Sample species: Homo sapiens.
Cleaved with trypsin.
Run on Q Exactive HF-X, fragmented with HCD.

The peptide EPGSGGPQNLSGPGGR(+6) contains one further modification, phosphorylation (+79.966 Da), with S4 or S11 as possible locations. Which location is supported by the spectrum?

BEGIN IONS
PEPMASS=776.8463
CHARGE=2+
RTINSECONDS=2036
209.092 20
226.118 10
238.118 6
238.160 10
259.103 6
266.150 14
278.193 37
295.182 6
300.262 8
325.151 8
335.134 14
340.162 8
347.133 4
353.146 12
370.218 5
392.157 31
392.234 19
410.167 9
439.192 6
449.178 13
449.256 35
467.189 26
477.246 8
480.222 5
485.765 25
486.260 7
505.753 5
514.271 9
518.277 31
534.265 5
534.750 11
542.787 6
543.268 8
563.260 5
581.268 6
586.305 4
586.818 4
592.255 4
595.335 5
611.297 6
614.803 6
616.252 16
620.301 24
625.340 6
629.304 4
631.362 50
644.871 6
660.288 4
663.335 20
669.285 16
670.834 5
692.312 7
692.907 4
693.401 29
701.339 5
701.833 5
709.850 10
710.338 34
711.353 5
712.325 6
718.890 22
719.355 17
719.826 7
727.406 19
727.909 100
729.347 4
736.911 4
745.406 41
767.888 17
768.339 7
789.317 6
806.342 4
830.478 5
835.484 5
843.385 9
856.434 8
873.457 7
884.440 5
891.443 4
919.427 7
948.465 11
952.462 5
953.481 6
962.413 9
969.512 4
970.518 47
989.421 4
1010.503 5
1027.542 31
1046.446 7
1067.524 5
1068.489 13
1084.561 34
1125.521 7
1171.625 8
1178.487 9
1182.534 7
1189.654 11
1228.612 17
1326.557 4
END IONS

S11 fits y10^2+ at 534.750, y6 at 616.252 and y10 at 1068.489; the alternative, S4, fails to. site: S11 | peptide: EPGSGGPQNLS(ph)GPGGR(+6).

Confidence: 0.99
Labelled peaks:
- 238.160: y2
- 295.182: y3
- 392.234: y4
- 449.256: y5
- 616.252: y6
- 843.385: y8
- 1068.489: y10
- 534.750: y10^2+
- 1125.521: y11
- 563.260: y11^2+
- 1182.534: y12
- 712.325: y15^2+
- 518.277: y6-98
- 631.362: y7-98
- 745.406: y8-98
- 873.457: y9-98
- 970.518: y10-98
- 485.765: y10-98^2+
- 1027.542: y11-98
- 514.271: y11-98^2+
- 1084.561: y12-98
- 542.787: y12-98^2+
- 586.305: y13-98^2+
- 1228.612: y14-98
- 614.803: y14-98^2+
- 663.335: y15-98^2+
- 209.092: b2-18
- 353.146: b4-18
- 410.167: b5-18
- 467.189: b6-18
- 806.342: b9-18
- 919.427: b10-18
- 768.339: parent-17^2+
- 226.118: int. PQ
- 259.103: int. GSGG
- 340.162: int. PQN